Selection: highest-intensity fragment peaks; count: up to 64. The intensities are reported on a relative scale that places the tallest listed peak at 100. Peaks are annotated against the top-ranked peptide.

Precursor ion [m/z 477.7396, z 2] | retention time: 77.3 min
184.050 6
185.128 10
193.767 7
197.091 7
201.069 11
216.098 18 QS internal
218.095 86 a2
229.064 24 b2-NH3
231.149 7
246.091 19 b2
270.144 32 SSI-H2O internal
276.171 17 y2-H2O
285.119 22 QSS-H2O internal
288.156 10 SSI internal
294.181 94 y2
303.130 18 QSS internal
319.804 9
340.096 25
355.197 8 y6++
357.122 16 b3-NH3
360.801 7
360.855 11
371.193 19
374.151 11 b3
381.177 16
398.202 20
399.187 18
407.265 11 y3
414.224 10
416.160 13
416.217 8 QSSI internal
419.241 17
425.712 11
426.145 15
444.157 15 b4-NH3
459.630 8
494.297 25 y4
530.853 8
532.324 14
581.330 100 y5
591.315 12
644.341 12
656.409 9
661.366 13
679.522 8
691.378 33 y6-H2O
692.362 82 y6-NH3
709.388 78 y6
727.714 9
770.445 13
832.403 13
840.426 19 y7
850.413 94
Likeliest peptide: NMQSSIFK, 99%
PTMs: none | Bond coverage: 6 of 7 | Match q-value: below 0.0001 | From protein: Glutamate synthase [NADPH] large chain (gltB, Q8KFC6) | Location: 277-284 | Protein's organism: Chlorobaculum tepidum | Neutral mass: 953.465 Da

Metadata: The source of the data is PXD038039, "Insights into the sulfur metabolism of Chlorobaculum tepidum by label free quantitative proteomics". Sample: Chlorobaculum tepidum TLS. Conditions of this sample: material: whole cell lysate; time: 40 hours post incubation. Digest: trypsin. The data were collected using HCD fragmentation.